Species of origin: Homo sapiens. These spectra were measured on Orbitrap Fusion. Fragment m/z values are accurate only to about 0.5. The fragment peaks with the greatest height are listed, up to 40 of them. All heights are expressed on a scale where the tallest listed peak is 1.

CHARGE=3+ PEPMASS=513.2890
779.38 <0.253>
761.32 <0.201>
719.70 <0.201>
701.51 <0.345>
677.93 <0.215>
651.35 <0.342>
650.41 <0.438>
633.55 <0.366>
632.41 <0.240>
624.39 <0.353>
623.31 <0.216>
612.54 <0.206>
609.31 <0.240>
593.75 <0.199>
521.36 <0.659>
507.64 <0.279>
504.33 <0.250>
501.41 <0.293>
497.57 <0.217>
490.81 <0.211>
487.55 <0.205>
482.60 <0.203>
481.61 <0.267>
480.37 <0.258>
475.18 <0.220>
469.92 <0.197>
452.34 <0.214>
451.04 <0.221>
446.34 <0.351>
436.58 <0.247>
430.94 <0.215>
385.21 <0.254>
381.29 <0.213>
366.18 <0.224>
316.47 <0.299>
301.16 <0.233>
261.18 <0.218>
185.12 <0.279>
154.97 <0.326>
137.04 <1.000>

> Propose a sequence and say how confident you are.
K[Label:13C(6)15N(2)]K[Label:13C(6)15N(2)]ELDEEESIR[Label:13C(6)15N(4)]K[Label:13C(6)15N(2)]
Posterior probability: 0.99

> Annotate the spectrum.
137.04: y1-H2O or b2²⁺, 154.97: y1, 385.21: b3-NH3, 504.33: y4-NH3, 507.64: parent-H2O³⁺, 521.36: y4, 609.31: b10²⁺, 632.41: y5-H2O, 633.55: y10²⁺, 650.41: y5, 701.51: y11²⁺, 779.38: y6

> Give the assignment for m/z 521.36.
Identity of m/z 521.36: y4 - the last 4 residues (SIRK), charge 1+.

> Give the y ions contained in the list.
y1, y4, y5, y6, y10 and y11.

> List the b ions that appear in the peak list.
b10.